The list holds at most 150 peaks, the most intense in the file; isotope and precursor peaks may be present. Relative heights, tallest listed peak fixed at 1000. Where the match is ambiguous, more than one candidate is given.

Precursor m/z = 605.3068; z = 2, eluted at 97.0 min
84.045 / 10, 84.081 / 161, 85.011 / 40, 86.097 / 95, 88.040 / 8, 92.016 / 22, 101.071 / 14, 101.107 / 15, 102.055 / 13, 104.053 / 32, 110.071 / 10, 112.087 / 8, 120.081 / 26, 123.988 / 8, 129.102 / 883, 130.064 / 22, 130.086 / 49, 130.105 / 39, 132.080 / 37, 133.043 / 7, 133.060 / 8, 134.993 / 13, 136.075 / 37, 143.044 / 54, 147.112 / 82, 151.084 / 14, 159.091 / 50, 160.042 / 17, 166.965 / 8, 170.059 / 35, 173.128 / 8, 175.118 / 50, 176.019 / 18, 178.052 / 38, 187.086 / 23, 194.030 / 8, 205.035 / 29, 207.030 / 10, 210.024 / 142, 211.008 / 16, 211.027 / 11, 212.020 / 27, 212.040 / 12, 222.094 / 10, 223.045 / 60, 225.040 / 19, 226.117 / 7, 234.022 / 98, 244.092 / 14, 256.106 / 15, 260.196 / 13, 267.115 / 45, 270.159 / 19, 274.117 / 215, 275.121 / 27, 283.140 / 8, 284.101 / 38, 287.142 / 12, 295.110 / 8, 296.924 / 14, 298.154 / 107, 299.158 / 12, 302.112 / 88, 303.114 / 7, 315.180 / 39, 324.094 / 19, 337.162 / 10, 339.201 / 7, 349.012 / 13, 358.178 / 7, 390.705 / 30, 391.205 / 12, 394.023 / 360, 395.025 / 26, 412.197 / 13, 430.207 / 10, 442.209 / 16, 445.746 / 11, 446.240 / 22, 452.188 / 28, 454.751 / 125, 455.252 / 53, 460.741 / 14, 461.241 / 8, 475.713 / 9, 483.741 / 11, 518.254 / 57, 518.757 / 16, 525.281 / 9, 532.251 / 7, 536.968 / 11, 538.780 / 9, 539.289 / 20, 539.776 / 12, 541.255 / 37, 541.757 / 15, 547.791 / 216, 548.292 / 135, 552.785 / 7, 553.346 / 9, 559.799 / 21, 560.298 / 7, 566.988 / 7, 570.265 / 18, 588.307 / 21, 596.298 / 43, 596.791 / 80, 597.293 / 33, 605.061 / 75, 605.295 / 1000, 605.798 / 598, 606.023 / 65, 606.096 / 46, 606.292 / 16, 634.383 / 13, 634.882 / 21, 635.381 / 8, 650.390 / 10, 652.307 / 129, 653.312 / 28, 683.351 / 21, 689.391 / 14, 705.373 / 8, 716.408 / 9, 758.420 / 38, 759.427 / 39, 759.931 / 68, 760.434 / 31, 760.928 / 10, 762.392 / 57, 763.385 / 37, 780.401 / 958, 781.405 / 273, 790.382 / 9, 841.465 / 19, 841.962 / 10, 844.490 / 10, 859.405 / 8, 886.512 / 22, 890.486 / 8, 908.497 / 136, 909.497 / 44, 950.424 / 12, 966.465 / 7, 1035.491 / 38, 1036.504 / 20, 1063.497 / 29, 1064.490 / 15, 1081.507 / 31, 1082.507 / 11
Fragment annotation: -
Leading candidate: none found
Observed mass: 1208.599 Da

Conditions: The study covers Homo sapiens and Mus musculus. Enzyme used for proteolysis: trypsin. The instrument was Q Exactive.